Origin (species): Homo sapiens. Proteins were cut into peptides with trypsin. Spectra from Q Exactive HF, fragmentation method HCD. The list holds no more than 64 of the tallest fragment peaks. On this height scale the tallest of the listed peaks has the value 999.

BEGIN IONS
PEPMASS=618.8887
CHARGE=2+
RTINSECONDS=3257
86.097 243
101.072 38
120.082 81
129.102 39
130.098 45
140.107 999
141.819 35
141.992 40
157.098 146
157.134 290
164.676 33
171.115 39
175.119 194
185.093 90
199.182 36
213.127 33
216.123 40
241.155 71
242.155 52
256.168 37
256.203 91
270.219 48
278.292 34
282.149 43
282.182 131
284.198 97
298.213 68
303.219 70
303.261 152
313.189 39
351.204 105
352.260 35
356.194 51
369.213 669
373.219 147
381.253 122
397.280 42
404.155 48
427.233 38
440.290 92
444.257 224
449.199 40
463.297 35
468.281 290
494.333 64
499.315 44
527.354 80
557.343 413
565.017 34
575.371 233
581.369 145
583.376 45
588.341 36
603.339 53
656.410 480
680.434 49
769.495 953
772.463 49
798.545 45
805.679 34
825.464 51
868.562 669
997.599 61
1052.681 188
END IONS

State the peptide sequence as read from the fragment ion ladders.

Neutral mass 1235.763 Da (precursor m/z 618.8887, 2+).

The y ladder begins at 19.018 (water plus a proton) and is read from the C-terminus:
y1 175.119: +156.101 = R
y3 373.219: +198.100 = tentatively P + T, order unknown
y4 444.257: +71.038 = A
y5 557.343: +113.086 = L/I
y6 656.410: +99.067 = V
y7 769.495: +113.085 = L/I
y8 868.562: +99.067 = V
y(n) 1052.681: +184.119 = tentatively A + L/I, order unknown
From the final y ion to the full peptide (MH+): 184.09 = tentatively P + S, order unknown

b ladder, read from the N-terminal end, beginning with a proton (1.007):
b2 185.093: +184.086 = tentatively P + S, order unknown
b(n) 369.213: +184.120 = tentatively A + L/I, order unknown
b(n) 468.281: +99.068 = V
b(n) 581.369: +113.088 = L/I
b(n) 680.434: +99.065 = V

So far the sequence reads [184.086][184.120]VLVLA[198.100]R, with masses in place of the unread parts. L stands for leucine or isoleucine, which have the same mass.

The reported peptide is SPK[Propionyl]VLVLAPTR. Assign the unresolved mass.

The gap of 184.086 is SP, calculated 184.085.
The gap of 184.120 is K[Propionyl], calculated 184.121.
The gap of 198.100 is PT, calculated 198.100.
The whole peptide comes to 1235.760 Da, against 1235.763 measured.

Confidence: 0.90
Marked peaks: 86.097 (immonium L/I); 157.098 (a(2)); 175.119 (y(1)); 185.093 (b(2)); 256.203 (int. K[Propionyl]V-CO); 282.182 (b(5)-H2O^2); 284.198 (int. K[Propionyl]V); 351.204 (b(3)-H2O); 356.194 (y(3)-NH3); 369.213 (b(3)); 373.219 (y(3)); 381.253 (int. PK[Propionyl]V); 397.280 (int. K[Propionyl]VL); 427.233 (y(4)-NH3); 440.290 (a(4)); 444.257 (y(4)); 468.281 (b(4)); 494.333 (int. PK[Propionyl]VL); 557.343 (y(5)); 575.371 (y(10)^2); 581.369 (b(5)); 656.410 (y(6)); 680.434 (b(6)); 769.495 (y(7)); 868.562 (y(8)); 1052.681 (y(9))